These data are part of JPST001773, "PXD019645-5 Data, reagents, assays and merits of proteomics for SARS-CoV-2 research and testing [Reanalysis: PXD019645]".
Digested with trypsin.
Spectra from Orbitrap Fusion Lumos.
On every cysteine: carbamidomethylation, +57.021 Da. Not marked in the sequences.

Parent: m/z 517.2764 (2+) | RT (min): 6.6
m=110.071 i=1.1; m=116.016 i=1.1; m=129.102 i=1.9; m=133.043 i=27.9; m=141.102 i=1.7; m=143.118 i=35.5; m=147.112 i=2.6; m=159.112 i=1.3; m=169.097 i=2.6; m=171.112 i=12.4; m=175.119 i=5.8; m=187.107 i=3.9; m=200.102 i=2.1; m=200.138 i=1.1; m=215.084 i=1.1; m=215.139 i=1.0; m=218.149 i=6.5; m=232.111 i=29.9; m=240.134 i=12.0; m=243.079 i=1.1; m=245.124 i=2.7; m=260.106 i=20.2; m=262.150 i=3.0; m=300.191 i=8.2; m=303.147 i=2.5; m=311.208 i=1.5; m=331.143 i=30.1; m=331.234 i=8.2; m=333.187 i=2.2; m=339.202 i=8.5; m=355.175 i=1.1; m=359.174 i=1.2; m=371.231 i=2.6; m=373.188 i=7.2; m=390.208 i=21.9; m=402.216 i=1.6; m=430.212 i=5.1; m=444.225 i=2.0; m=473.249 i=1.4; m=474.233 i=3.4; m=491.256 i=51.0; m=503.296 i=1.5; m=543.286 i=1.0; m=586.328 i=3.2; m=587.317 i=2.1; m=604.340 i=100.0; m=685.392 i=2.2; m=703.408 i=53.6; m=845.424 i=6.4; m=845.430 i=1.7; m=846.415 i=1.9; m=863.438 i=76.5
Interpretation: GAAMVTAVASR
Match probability: 99%
Alternatives: -
Backbone bonds with an ion: 7 of 10
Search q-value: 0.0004
Observed mass: 1032.538 Da
Ions assigned: 175.119: y1, 262.150: y2, 333.187: y3, 503.296: y5, 604.340: y6, 703.408: y7, 200.102: b3, 331.143: b4, 430.212: b5, 245.124: y2-NH3, 586.328: y6-H2O, 587.317: y6-NH3, 685.392: y7-H2O, 303.147: a4, 402.216: a5, 371.231: int VTAV, 373.188: int AAMV